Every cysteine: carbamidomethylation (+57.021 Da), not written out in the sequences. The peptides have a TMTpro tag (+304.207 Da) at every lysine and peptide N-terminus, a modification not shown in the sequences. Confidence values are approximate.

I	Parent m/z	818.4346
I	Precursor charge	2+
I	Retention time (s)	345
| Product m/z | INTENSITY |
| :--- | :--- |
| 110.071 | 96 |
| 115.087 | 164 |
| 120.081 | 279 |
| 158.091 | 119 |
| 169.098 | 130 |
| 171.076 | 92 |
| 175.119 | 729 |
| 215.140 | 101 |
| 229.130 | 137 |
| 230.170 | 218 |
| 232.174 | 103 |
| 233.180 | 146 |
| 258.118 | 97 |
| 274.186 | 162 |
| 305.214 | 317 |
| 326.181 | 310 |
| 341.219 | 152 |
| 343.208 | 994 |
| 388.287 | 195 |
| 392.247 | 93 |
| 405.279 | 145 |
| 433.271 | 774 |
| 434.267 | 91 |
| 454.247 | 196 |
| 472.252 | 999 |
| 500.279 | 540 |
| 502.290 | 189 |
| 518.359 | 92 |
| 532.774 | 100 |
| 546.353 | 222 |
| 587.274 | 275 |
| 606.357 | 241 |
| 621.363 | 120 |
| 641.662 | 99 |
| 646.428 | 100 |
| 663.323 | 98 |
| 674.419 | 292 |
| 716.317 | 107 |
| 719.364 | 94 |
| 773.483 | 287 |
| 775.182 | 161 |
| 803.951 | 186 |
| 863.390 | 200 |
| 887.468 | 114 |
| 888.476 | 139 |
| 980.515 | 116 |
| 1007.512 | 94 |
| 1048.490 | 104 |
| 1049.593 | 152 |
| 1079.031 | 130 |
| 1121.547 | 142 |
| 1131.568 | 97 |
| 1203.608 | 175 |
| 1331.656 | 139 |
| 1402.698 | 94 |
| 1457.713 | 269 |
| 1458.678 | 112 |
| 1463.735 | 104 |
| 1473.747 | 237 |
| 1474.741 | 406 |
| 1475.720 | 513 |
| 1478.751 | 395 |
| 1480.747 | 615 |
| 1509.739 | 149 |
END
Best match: QIQVFEDEPAR
Assignment confidence: 99%
Modified residues: only the fixed ones
Precursor mass error: -2.6 ppm
Backbone bonds with an ion: 9 of 10
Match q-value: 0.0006
Protein's organism: Homo sapiens
Peaks accounted for: y(4)+ at 472.252, y(3)+ at 343.208, b(1)+ at 433.271, y(1)+ at 175.119, cleaved tag at 305.214, y(3)-NH3+ at 326.181, b(3)+ at 674.419, b(4)+ at 773.483, immonium F at 120.081, y(5)+ at 587.274, b(2)+ at 546.353, y(7)+ at 863.390, y(4)-H2O+ at 454.247, y(10)+ at 1203.608, internal IQV at 341.219, b(6)+ at 1049.593, a(1)+ at 405.279, y(2)-NH3+ at 229.130, internal PA at 169.098, y(1)-NH3+ at 158.091, y(6)+ at 716.317, a(3)+ at 646.428, a(2)+ at 518.359

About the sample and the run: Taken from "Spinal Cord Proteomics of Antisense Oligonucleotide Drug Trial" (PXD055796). Organism of origin: Homo sapiens. Digestion protease: trypsin. Precursors were fragmented using HCD; instrument: Orbitrap Astral.